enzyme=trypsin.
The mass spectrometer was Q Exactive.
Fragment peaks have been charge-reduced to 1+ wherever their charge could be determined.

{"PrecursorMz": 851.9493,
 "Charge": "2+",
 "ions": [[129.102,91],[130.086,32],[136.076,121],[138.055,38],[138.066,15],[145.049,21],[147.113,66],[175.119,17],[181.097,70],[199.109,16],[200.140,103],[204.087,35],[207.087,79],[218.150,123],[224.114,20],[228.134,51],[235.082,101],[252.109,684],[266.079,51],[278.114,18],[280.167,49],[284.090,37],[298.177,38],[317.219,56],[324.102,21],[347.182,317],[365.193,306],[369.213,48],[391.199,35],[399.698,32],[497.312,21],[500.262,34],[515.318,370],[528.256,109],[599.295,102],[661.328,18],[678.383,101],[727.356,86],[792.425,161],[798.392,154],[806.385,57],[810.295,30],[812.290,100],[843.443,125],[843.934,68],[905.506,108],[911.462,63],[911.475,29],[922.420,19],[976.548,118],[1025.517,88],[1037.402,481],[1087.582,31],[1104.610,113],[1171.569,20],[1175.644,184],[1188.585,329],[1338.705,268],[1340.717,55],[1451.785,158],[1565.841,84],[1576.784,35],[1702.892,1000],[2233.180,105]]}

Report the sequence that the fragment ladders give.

For the precursor at m/z 851.9493 in charge state 2+, the neutral mass is 1701.884 Da.

y ions, from the C-terminus, starting at water plus a proton (19.018):
y1 147.113: +128.095 = K
y2 218.150: +71.037 = A
y3 317.219: +99.069 = V
y5 515.318: +198.099 = a gap, perhaps P + T
y6 678.383: +163.065 = Y
y7 792.425: +114.042 = N
y8 905.506: +113.081 = L/I
y9 976.548: +71.042 = A
y10 1104.610: +128.062 = Q
y11 1175.644: +71.034 = A
y12 1338.705: +163.061 = Y
y13 1451.785: +113.080 = L/I
y14 1565.841: +114.056 = N
Last y ion to MH+: 137.05 = H

b ions read from the N-terminal end; the starting point is a proton (1.007):
b2 252.109: +251.102 = a gap, perhaps H + N
b3 365.193: +113.084 = L/I
b4 528.256: +163.063 = Y
b5 599.295: +71.039 = A
b6 727.356: +128.061 = Q
b7 798.392: +71.036 = A
b8 911.475: +113.083 = L/I
b9 1025.517: +114.042 = N
b10 1188.585: +163.068 = Y

Sequence with mass gaps: HNLYAQALNY{198.099}VAK. Mass does not tell L from I, so L stands for either.

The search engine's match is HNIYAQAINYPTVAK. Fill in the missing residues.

- PT: calculated 198.100, observed 198.099
The peptide's calculated mass is 1701.884 Da.

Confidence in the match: high
Fragment assignments:
ion	m/z
y1	147.113
y2	218.150
y3	317.219
y5	515.318
y6	678.383
y7	792.425
y8	905.506
y9	976.548
y10	1104.610
y11	1175.644
y12	1338.705
y13	1451.785
y14	1565.841
b2	252.109
b3	365.193
b4	528.256
b5	599.295
b6	727.356
b7	798.392
b7^2	399.698
b8	911.475
b9	1025.517
b10	1188.585
y1-H2O	129.102
y1-NH3	130.086
y2-H2O	200.140
y5-H2O	497.312
y10-NH3	1087.582
b2-NH3	235.082
b3-H2O	347.182
a2	224.114
a4	500.262
p-NH3^2	843.443
p	1702.892
internal-PT-H2O	181.097
internal-PT	199.109
internal-NI	228.134
internal-NY	278.114
internal-PTV-H2O	280.167
internal-PTV	298.177
internal-PTVA	369.213
internal-NIY	391.199
immonium Y	136.076